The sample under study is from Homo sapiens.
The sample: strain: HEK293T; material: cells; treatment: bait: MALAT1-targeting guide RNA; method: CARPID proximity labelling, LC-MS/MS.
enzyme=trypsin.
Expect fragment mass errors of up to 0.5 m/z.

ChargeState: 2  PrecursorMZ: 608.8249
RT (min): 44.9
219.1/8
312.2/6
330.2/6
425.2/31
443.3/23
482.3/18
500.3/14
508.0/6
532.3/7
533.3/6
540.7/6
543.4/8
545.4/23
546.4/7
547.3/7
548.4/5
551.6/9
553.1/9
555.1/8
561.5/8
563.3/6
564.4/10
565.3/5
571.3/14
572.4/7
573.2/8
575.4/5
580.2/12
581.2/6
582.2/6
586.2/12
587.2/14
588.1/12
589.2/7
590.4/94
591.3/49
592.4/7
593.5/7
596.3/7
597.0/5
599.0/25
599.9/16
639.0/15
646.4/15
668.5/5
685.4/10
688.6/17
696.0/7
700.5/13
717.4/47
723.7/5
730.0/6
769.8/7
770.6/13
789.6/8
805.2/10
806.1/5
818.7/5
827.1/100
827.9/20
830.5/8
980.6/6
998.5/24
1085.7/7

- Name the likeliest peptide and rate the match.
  {"GVETIANDVVSL": "99%"}

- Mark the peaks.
  y2 219.1; b5-H2O 482.3; b5 500.3; y5 532.3; a6 543.4; b6 571.3; b6 isotope 572.4; y6 646.4; b7 685.4; y7 717.4; y8 830.5; b10-H2O 980.6; b10 998.5; b11 1085.7